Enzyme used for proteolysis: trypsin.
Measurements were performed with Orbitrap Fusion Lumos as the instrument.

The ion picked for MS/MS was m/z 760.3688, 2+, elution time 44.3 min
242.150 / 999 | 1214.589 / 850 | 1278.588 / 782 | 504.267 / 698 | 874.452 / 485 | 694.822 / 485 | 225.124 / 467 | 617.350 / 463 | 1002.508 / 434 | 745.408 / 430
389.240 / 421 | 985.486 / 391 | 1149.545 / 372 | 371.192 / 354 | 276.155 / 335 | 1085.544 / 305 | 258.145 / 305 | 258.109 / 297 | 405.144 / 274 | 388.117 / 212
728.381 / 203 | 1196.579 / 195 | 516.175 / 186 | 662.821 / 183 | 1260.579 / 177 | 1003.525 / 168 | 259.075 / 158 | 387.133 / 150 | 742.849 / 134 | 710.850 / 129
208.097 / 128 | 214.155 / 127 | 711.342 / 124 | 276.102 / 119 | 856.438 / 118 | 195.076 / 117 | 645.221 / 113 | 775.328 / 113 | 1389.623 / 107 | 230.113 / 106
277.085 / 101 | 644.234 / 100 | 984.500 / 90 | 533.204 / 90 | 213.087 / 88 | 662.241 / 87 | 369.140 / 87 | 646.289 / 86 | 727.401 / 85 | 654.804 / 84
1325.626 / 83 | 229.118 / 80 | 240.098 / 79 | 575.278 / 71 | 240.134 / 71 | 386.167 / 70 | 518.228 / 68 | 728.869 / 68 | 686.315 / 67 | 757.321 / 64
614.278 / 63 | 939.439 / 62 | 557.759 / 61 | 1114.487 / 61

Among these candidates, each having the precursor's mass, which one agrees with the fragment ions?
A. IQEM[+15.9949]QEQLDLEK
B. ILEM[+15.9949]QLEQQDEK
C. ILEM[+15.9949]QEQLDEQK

Result: A, IQEM[+15.9949]QEQLDLEK.

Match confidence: 99%
Annotation:
214.16: a2
225.12: b2-NH3
229.12: internal LD
230.11: internal QE-CO
240.10: internal QE-H2O
242.15: b2
258.11: internal QE
258.15: y2-H2O
259.08: internal EM[+15.9949]-H2O
276.10: internal M[+15.9949]Q
276.16: y2
277.09: internal EM[+15.9949]
371.19: b3
386.17: internal QEQ
387.13: internal QEM[+15.9949]-H2O
389.24: y3
405.14: internal QEM[+15.9949]
504.27: y4
518.23: b4
533.20: internal QEM[+15.9949]Q
575.28: y9++
617.35: y5
646.29: b5
694.82: y11-H2O++
727.40: y6-H2O
728.38: y6-NH3
745.41: y6
757.32: b6-H2O
775.33: b6
856.44: y7-H2O
874.45: y7
984.50: y8-H2O
985.49: y8-NH3
1002.51: y8
1085.54: y9-CH4SO
1149.55: y9
1214.59: y10-CH4SO
1260.58: y10-H2O
1278.59: y10
1389.62: y11-NH3